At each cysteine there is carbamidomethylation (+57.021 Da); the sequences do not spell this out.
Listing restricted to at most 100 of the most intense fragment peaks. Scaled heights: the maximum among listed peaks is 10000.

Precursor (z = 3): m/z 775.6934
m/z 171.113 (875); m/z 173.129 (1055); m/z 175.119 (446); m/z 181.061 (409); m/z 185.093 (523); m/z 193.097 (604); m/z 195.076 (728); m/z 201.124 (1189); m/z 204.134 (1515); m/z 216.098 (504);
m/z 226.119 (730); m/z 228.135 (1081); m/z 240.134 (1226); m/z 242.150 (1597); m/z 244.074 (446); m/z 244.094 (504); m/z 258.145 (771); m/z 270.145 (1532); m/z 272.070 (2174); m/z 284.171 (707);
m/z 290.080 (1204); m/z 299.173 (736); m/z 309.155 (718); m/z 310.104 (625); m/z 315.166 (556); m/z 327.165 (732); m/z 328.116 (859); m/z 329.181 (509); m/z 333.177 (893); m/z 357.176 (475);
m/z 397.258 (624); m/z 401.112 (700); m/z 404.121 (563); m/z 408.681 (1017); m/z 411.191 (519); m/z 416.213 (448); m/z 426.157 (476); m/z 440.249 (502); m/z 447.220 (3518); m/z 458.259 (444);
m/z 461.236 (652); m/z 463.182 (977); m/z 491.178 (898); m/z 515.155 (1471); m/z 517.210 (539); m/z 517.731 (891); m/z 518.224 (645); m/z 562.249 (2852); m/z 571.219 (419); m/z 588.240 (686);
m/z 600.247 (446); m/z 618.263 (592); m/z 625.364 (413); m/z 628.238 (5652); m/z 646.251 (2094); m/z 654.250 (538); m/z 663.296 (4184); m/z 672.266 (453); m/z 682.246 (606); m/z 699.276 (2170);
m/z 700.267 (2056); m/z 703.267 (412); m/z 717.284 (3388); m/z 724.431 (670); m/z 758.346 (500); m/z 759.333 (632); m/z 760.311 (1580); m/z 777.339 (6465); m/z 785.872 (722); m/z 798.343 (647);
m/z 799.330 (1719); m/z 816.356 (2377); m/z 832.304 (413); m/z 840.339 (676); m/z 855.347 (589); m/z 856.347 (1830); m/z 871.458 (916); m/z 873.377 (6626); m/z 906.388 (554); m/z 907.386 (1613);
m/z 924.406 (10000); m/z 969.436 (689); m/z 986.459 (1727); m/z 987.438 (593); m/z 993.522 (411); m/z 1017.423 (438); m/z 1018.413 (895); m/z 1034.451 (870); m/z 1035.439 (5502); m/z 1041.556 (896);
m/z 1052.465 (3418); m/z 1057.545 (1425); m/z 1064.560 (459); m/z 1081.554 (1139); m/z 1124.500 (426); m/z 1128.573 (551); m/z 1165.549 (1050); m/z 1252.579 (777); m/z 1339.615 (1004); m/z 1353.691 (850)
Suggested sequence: ETDYFVCGPQAWM[Oxidation]VEVLHK (fairly confident, 90%)
Modifications: oxidation on M13; Formula: C105H153N25O31S2; Monoisotopic mass: 2324.0606 Da; Precursor error: -0.9 ppm; Intensity explained: 7%; Backbone bonds with an ion: 9 of 18; Measured neutral mass: 2324.058 Da
Peak labels:
284.171 → y2
397.258 → y3
625.364 → y5
724.431 → y6
871.458 → y7
1057.545 → y8
1128.573 → y9
1353.691 → y11
785.872 → y13^2
328.116 → b3-H2O
491.178 → b4-H2O

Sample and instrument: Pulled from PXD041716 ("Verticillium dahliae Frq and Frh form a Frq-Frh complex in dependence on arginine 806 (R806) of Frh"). Taxon: Verticillium dahliae JR2. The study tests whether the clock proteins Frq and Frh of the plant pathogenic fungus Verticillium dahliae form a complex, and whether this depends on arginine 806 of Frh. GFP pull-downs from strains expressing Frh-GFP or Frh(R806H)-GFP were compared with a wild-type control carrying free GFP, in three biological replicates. Sample details: strain: JR2; material: mycelium; medium: simulated xylem medium; time: 2 days; extract: GFP pull-down eluate. Digestion: trypsin. Run on Q Exactive HF. Fragments with a clear isotope pattern were recalculated as singly charged ions.